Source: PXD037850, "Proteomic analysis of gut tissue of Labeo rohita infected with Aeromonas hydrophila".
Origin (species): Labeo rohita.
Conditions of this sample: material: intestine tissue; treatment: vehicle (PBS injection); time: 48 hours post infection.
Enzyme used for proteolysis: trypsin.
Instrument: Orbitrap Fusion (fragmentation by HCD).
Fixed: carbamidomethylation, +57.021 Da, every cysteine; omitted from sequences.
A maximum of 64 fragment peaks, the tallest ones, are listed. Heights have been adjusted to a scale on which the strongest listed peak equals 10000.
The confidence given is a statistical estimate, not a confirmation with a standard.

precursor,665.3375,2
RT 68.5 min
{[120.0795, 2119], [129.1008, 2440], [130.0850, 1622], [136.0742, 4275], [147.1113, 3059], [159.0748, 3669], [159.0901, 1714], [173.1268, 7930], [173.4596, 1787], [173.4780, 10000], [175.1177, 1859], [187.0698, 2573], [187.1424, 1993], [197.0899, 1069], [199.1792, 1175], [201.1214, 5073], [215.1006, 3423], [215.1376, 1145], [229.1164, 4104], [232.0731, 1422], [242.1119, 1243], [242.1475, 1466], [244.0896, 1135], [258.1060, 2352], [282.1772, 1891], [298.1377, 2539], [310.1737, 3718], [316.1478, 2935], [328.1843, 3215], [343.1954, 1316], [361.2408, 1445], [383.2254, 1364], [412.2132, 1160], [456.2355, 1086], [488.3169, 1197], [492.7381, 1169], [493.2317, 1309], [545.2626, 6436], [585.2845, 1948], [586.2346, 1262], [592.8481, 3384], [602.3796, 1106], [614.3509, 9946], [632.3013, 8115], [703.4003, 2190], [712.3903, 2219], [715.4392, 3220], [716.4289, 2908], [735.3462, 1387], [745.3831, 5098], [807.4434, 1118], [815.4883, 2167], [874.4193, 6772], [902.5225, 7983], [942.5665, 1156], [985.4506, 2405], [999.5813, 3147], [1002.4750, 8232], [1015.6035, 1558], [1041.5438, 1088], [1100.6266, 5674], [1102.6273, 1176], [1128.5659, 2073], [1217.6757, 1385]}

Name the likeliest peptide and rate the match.
* [+42.0106]-ATIQELSPESGR (0.99)

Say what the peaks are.
1002.4750 [y9], 632.3013 [y6], 874.4193 [y8], 545.2626 [y5], 745.3831 [y7], 310.1737 [b3-H2O], 215.1006 [b2], 328.1843 [b3], 985.4506 [y9-NH3], 585.2845 [b5], 175.1177 [y1], 343.1954 [int(TIQ)], 493.2317 [y9-NH3 2+], 492.7381 [y9-H2O 2+], 456.2355 [b4], 197.0899 [b2-H2O]
Probably mixed in: LDSLSVNLQTIK/2 at m/z 665.88, with 147.1113 [y1], 229.1164 [b2], 316.1478 [b3], 361.2408 [y3], 602.3796 [y5], 716.4289 [y6], 815.4883 [y7], 902.5225 [y8], 1015.6035 [y9]